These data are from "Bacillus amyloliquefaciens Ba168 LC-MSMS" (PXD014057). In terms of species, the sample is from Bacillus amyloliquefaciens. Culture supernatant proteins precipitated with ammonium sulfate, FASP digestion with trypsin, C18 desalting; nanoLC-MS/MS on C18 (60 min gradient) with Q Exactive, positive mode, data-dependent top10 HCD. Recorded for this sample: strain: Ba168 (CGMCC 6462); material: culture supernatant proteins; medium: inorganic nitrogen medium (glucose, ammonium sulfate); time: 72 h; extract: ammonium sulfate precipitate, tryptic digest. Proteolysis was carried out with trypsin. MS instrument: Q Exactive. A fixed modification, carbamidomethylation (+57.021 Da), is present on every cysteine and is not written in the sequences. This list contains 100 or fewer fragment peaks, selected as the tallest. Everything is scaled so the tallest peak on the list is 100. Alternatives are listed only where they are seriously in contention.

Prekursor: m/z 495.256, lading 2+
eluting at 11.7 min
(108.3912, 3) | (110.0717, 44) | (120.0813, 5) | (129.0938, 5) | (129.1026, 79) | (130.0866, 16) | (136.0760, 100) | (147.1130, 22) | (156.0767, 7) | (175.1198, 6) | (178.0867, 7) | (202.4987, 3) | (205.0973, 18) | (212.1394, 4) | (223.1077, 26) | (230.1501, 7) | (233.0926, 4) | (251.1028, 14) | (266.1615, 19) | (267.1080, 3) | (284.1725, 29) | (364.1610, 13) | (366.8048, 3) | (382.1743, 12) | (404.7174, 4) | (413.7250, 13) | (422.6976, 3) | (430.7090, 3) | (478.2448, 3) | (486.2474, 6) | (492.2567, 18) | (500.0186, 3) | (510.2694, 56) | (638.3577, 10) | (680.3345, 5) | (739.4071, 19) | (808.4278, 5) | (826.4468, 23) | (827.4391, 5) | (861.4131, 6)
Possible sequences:
1. YSTKPEHK (confidence 99%)
Elemental formula: C44H68N12O14
Monoisotopic mass: 988.4978 Da
Matched intensity: 85%
Backbone bonds with an ion: 6 of 7
Observed mass: 988.497 Da
Stretches of unproven order: P5-E6
Ion assignments: {"y1": 147.1130, "y2": 284.1725, "y4": 510.2694, "y5": 638.3577, "y6": 739.4071, "y7": 826.4468, "y7 2+": 413.7250, "b2": 251.1028, "y1-H2O": 129.1026, "y1-NH3": 130.0866, "y2-H2O": 266.1615, "y4-H2O": 492.2567, "y7-H2O": 808.4278, "y7-H2O 2+": 404.7174, "b2-H2O": 233.0926, "a2": 223.1077, "precursor-H2O 2+": 486.2474, "internal-TK-H2O": 212.1394, "internal-TK": 230.1501, "internal-EH": 267.1080, "internal-PEH": 364.1610, "imm(H)": 110.0717, "imm(Y)": 136.0760}